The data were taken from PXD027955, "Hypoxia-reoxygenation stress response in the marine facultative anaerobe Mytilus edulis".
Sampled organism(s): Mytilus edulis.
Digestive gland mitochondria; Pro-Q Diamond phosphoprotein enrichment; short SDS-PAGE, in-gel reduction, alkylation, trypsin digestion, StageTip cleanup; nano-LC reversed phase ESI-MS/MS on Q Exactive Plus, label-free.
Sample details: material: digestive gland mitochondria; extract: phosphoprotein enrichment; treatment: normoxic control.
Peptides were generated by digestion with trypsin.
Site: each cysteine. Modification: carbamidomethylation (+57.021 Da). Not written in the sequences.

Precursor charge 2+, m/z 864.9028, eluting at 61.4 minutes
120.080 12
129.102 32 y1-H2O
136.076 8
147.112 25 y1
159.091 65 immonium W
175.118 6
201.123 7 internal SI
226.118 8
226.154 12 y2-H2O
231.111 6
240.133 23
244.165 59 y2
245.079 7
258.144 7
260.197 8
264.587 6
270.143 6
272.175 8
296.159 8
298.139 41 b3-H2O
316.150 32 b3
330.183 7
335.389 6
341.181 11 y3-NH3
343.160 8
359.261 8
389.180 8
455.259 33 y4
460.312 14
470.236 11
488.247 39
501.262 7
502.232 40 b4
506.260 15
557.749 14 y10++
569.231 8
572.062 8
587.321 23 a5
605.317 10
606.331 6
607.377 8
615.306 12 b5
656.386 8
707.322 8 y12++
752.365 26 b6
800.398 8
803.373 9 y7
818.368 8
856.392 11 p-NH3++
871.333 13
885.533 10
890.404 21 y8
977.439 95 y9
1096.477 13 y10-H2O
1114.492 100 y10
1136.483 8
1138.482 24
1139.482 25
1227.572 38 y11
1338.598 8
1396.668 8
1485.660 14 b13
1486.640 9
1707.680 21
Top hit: DSIWLHSSSTCPNPK
Confidence: near certain
Alternatives: none
Chemical formula: C74H113N21O25S; Precursor error: -1.5 ppm; Cleavages seen: 9 of 14; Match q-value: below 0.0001